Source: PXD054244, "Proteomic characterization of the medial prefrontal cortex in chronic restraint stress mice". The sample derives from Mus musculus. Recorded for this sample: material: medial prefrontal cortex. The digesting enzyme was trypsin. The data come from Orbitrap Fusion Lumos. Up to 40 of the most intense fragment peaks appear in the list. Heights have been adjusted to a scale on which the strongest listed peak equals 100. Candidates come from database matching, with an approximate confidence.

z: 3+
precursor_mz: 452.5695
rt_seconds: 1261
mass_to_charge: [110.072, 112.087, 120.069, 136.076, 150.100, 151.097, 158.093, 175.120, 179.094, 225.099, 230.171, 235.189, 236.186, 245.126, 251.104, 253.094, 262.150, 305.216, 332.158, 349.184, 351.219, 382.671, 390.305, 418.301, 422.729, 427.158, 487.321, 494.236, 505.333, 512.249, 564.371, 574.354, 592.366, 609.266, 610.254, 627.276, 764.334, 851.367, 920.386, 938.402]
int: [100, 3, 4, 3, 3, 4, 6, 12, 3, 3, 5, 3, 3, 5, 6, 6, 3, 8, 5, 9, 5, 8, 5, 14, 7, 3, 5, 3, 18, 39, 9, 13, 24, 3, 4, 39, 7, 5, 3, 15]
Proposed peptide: (+304.21)-LSSHDYSSR
Probability correct: 0.99
Modified residues: a TMTpro tag on the N-terminus; Precursor error: +4.8 ppm; Share of listed intensity explained: 93%; Bonds covered: 8 of 8; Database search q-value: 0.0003; Source protein: Protein bassoon (Bsn, O88737); Organism: Mus musculus; Measured neutral mass: 1354.687 Da
What each peak is: 175.120 [y1 +R], 262.150 [y2 +S], 349.184 [y3 +S], 512.249 [y4 +Y], 627.276 [y5 +D], 764.334 [y6 +H], 382.671 [y6^2+], 851.367 [y7 +S], 938.402 [y8 +S], 418.301 [b1 +(+304.21)-L], 505.333 [b2 +S], 592.366 [b3 +S], 422.729 [b5^2+ +HD], 158.093 [y1-17], 245.126 [y2-17], 332.158 [y3-17], 494.236 [y4-18], 609.266 [y5-18], 610.254 [y5-17], 920.386 [y8-18], 487.321 [b2-18], 574.354 [b3-18], 390.305 [a1], 564.371 [a3], 225.099 [internal SH], 251.104 [internal YS], 253.094 [internal HD], 427.158 [internal SSHD], 110.072 [immonium H], 112.087 [immonium R-17], 136.076 [immonium Y], 305.216 [intact tag]